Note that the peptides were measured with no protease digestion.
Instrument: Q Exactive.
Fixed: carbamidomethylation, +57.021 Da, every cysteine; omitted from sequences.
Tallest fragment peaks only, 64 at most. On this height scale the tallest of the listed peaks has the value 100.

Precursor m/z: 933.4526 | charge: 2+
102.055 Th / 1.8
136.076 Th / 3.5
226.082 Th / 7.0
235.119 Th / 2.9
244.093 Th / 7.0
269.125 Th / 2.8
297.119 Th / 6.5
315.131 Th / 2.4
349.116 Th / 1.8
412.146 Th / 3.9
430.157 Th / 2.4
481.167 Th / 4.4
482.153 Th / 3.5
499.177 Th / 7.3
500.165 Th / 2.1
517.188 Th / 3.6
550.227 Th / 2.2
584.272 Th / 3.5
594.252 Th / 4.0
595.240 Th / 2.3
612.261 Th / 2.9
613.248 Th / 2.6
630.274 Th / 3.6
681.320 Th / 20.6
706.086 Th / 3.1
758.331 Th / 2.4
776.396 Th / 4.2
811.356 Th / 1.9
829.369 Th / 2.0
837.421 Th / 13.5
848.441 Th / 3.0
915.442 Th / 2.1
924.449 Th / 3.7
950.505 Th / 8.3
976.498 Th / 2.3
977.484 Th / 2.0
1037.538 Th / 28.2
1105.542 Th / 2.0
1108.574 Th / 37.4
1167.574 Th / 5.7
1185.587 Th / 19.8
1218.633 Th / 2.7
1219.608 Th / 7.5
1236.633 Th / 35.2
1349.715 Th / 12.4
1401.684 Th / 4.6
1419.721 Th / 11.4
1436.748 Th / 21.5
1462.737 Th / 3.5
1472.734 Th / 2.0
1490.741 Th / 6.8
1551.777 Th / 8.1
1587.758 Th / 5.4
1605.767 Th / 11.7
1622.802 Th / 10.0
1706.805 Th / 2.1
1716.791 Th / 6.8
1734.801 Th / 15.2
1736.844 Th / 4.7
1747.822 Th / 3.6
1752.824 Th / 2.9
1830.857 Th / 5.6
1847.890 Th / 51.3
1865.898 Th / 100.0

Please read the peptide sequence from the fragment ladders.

The uncharged mass of the precursor at m/z 933.4526 (2+) is 1864.891 Da.

y-ion ladder, read starting at the C-terminus, from H2O plus a proton (19.018):
y? 584.272: +565.254 = a stretch that the mass alone does not identify
y? 681.320: +97.048 = P
y? 837.421: +156.101 = R
y? 950.505: +113.084 = L/I
y? 1037.538: +87.033 = S
y? 1108.574: +71.036 = A
y? 1236.633: +128.059 = Q
y? 1349.715: +113.082 = L/I
y? 1436.748: +87.033 = S
y? 1551.777: +115.029 = D
y? 1622.802: +71.025 = A
y? 1736.844: +114.042 = N
From: last y ion; to: whole peptide (MH+); difference: 129.05 = E

The b ions, taken from the N-terminus, build up from a proton (1.007):
b2 244.093: +243.086 = possibly D + Q, or E + N, or G + W (order not shown)
b3 315.131: +71.038 = A
b4 430.157: +115.026 = D
b5 517.188: +87.031 = S
b6 630.274: +113.086 = L/I
b7 758.331: +128.057 = Q
b8 829.369: +71.038 = A
b? 1185.587: +356.218 = a stretch that the mass alone does not identify
b? 1490.741: +305.154 = a stretch that the mass alone does not identify
b? 1605.767: +115.026 = D
b? 1734.801: +129.034 = E
From the last b ion to the whole peptide (MH+, less water): 113.09 = L/I

The complement of y 584.272 lies 208.11 from b 1490.741: possibly A + H (order not shown)

What the steps support is ENADSLQASLRP<208.11>DEL; they leave the rest open. L is written for L/I.

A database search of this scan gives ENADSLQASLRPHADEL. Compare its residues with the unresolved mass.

208.11: HA, 208.096 by calculation
Its calculated mass is 1864.892 Da, and the precursor gives 1864.891.

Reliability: almost certain
Fragment assignments: 102.055 [a1+], 226.082 [b2-H2O+], 235.119 [int(PH)], 244.093 [b2+], 297.119 [b3-H2O+], 315.131 [b3+], 412.146 [b4-H2O+], 430.157 [b4+], 499.177 [b5-H2O+], 500.165 [b5-NH3+], 517.188 [b5+], 550.227 [int(PHADE)], 584.272 [y5+], 612.261 [b6-H2O+], 613.248 [b6-NH3+], 630.274 [b6+], 681.320 [y6+], 758.331 [b7+], 776.396 [y14++], 811.356 [b8-H2O+], 829.369 [b8+], 837.421 [y7+], 924.449 [precursor-H2O++], 950.505 [y8+], 1037.538 [y9+], 1108.574 [y10+], 1167.574 [b11-H2O+], 1185.587 [b11+], 1218.633 [y11-H2O+], 1219.608 [y11-NH3+], 1236.633 [y11+], 1349.715 [y12+], 1401.684 [b13-H2O+], 1436.748 [y13+], 1462.737 [a14+], 1472.734 [b14-H2O+], 1490.741 [b14+], 1551.777 [y14+], 1587.758 [b15-H2O+], 1605.767 [b15+], 1622.802 [y15+], 1706.805 [a16+], 1716.791 [b16-H2O+], 1734.801 [b16+], 1736.844 [y16+], 1865.898 [precursor+]